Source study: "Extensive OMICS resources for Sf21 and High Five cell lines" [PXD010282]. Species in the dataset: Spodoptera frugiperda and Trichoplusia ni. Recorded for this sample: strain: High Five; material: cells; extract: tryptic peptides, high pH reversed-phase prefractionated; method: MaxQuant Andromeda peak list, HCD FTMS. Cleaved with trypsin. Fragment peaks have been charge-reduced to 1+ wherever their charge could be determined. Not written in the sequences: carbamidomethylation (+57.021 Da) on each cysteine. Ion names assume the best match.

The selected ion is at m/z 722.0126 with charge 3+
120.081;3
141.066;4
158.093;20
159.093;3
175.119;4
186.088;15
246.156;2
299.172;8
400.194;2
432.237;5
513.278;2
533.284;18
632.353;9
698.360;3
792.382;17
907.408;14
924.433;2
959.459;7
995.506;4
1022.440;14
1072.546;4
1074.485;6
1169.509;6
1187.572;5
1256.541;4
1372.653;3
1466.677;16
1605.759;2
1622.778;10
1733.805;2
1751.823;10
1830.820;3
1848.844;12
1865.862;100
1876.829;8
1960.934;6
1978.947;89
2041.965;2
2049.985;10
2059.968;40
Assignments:
- y1+ +R, 175.119
- y2+ +A, 246.156
- y3+ +W, 432.237
- y4+ +T, 533.284
- y5+ +V, 632.353
- y6+ +C, 792.382
- y7+ +D, 907.408
- y8+ +D, 1022.440
- y9+ +F, 1169.509
- y10+ +S, 1256.541
- y12+ +PL, 1466.677
- y13+ +R, 1622.778
- y14+ +E, 1751.823
- y15+ +N, 1865.862
- y16+ +I, 1978.947
- y17+ +A, 2049.985
- b2+ +NA, 186.088
- b3+ +I, 299.172
- b6+ +NER, 698.360
- b12+, 1372.653
- y13-NH3+, 1605.759
- y14-H2O+, 1733.805
- y15-NH3+, 1848.844
- y15-H2O++, 924.433
- y16-H2O+, 1960.934
- a2+, 158.093
- internal NER, 400.194
- internal INER, 513.278
- immonium F, 120.081
- immonium W, 159.093
Leading candidate: NAINERPLSFDDCVTWAR
How sure: 99%
Close rivals: none
Mods: only the fixed ones | Calculated monoisotopic mass: 2163.0167 Da | Precursor mass error: -0.4 ppm | Backbone bonds with an ion: 16 of 17 | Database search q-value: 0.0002 | Protein match: E1 ubiquitin-activating enzyme (LOC113501820, A0A7E5WEQ8) | Measured neutral mass: 2163.016 Da | Residues whose order the peaks leave open: P7-L8